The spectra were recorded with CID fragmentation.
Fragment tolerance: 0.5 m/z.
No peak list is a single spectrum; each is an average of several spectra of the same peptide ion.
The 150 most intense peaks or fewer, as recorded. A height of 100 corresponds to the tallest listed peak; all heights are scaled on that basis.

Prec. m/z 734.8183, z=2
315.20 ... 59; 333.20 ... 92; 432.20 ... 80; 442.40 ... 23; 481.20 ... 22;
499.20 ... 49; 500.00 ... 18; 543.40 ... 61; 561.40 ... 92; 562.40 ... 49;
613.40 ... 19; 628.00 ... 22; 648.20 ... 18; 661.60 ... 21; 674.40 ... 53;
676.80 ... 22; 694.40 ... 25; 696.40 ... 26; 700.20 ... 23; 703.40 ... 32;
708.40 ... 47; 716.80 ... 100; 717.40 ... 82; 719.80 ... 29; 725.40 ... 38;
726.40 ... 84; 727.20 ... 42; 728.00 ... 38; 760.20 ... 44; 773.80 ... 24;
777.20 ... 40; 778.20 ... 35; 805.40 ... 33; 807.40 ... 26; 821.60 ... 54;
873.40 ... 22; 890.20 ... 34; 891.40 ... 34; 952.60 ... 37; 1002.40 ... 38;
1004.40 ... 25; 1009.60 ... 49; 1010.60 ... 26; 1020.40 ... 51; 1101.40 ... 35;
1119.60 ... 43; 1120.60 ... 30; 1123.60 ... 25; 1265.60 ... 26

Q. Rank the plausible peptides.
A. ESENGMM[Oxidation]LEVEGK
ID confidence: fairly high
Other possibilities: ESENGM[Oxidation]MLEVEGK [very low]
Localization is not certain.

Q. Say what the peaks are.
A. 561.40 = y5, 333.20 = y3, 432.20 = y4, 821.60 = y7, 674.40 = y6, 499.20 = b5-H2O, 1009.60 = y9, 952.60 = y8, 1010.60 = y9 M+1, 1265.60 = b11, 1123.60 = y10, 442.40 = b4-H2O, 661.60 = y12-H2O^2, 648.20 = b6

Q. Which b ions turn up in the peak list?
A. b6 and b11.

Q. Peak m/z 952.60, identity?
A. m/z: 952.60 | Ion: y8 | Description: the last 8 residues (MMLEVEGK), charge 1+

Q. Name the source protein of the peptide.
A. Translationally-controlled tumor protein homolog (tpt1, Q9DGK4), residues 22 to 34.

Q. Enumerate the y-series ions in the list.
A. y3, y4, y5, y6, y7, y8, y9 and y10.